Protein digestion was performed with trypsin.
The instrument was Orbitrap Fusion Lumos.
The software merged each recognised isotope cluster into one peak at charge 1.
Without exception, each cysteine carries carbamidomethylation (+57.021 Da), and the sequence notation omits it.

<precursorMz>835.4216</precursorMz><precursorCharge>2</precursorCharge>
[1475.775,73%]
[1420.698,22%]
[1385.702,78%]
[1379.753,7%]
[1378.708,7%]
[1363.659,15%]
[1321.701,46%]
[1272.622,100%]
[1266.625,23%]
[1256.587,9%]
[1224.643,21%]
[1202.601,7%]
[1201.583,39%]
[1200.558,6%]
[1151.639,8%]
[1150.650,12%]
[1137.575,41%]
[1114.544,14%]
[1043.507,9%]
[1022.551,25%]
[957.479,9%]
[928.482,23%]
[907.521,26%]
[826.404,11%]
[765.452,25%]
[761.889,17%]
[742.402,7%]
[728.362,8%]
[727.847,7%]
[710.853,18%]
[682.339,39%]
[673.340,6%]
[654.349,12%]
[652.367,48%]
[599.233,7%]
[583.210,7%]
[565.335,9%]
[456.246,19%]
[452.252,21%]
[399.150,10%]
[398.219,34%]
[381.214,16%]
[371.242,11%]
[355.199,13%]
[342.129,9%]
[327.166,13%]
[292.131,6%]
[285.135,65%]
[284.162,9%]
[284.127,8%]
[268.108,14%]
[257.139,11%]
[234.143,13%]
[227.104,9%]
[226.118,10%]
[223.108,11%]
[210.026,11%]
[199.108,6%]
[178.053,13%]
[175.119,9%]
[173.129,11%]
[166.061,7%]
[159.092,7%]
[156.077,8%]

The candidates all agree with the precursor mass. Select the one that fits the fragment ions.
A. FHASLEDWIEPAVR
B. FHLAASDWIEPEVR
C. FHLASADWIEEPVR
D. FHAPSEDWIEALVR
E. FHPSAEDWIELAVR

FHLASADWIEEPVR, option C. Tally of matched b and y ions: 5 for A, 10 for B, 12 for C, 4 for D and 4 for E.

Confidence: 99%
Explained peaks:
159.092 W immonium
175.119 y1+
257.139 a2+
285.135 b2+
371.242 y3+
398.219 b3+
742.402 y6+
761.889 y13++
826.404 prec-H2O++
928.482 y7+
1043.507 y8+
1114.544 y9+
1201.583 y10+
1272.622 y11+
1385.702 y12+